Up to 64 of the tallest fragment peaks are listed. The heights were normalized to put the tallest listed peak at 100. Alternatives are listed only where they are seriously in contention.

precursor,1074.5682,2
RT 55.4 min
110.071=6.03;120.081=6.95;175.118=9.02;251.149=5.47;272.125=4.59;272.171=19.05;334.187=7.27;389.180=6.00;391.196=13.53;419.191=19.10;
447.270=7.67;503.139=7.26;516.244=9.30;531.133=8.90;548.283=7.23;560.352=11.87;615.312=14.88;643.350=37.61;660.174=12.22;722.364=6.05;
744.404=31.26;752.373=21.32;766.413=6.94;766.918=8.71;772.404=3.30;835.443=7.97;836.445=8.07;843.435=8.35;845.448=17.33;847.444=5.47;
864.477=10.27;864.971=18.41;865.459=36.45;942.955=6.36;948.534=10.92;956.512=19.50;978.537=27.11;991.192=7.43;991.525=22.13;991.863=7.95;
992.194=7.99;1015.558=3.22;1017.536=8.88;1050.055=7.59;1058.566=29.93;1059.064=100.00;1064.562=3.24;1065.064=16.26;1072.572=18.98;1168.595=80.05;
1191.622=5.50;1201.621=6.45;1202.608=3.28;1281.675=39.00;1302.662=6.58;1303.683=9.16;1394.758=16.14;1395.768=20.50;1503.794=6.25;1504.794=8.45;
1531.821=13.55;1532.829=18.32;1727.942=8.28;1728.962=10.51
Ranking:
- (+42.01)-SSGFPVHLLPDIAEPGSVAGR: fairly high
PTMs: acetylation on the N-terminus; Chemical formula: C96H150N26O30; Explained intensity: 38%; Protein match: Sedoheptulokinase (SHPK, Q9UHJ6); Protein's organism: Homo sapiens
Peak labels: 1168.595 -> y12, 1281.675 -> y13, 643.350 -> y7, 1395.768 -> y14 iso1, 956.512 -> y10, 864.971 -> y17++ iso1, 1532.829 -> y15 iso1, 1394.758 -> y14, 1531.821 -> y15, 560.352 -> int. PVHLL, 864.477 -> y17++, 175.118 -> y1, 766.918 -> y15++ iso1, 843.435 -> y9, 1727.942 -> y17, 447.270 -> int. PVHL, 334.187 -> int. PVH, 120.081 -> imm(F), 766.413 -> y15++, 110.071 -> imm(H), 389.180 -> int. SGFP

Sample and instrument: The sample material stems from Homo sapiens. Enzyme: trypsin. Fragment ions were generated by HCD.